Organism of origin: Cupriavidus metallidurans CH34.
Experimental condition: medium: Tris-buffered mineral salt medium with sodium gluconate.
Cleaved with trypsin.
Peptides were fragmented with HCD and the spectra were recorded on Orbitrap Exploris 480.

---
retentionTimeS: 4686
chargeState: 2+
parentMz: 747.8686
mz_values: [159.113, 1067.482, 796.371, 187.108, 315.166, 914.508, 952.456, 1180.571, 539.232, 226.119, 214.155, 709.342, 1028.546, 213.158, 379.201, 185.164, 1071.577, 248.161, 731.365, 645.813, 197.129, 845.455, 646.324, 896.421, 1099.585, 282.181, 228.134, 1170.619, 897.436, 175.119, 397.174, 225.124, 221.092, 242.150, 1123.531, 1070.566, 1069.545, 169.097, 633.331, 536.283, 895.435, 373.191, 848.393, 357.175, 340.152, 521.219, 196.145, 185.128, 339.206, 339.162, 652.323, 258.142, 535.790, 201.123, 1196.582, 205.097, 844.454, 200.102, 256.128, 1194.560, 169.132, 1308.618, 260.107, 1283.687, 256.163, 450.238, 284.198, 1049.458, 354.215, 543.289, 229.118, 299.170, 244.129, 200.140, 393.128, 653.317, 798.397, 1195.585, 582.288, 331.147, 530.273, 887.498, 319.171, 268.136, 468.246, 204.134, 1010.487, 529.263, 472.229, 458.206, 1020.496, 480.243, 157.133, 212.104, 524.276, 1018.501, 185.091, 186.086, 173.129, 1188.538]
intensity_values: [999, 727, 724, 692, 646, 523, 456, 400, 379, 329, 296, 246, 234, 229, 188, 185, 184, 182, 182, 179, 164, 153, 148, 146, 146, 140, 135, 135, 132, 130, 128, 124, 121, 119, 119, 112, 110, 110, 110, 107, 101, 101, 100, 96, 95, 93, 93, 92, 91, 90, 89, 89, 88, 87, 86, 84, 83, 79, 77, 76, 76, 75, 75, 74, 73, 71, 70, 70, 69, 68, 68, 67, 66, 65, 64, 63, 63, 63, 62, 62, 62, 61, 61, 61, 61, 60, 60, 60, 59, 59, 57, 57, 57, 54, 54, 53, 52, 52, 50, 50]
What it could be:
  SVQIN(+0.98)GVSGLC(+57.02)MTK, secure
Molecular formula: C61H107N17O22S2
Calculated mass: 1493.7218 Da
Intensity explained: 52%
Bond coverage: 11 of 13
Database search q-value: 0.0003
From protein: Adenylosuccinate synthetase (purA, Q1LLK1)
Position in protein: 334-347
Species: Cupriavidus metallidurans
Observed mass: 1493.723 Da
Order taken from the database: S1-V2, T13-K14
Explained peaks: 248.161 (y2) | 379.201 (y3) | 539.232 (y4) | 652.323 (y5) | 709.342 (y6) | 796.371 (y7) | 895.435 (y8) | 952.456 (y9) | 1067.482 (y10) | 1180.571 (y11) | 1308.618 (y12) | 187.108 (b2) | 315.166 (b3) | 521.219 (y4-H2O) | 1049.458 (y10-H2O) | 645.813 (y12-H2O(2+)) | 169.097 (b2-H2O) | 582.288 (b6-H2O) | 159.113 (a2) | 200.140 (VQ-CO internal) | 201.123 (IN(+0.98)-CO internal) | 214.155 (QI-CO internal) | 226.119 (GVS-H2O internal) | 228.134 (VQ internal) | 229.118 (IN(+0.98) internal) | 242.150 (QI internal) | 244.129 (GVS internal) | 357.175 (QIN(+0.98) internal) | 393.128 (C(+57.02)MT internal)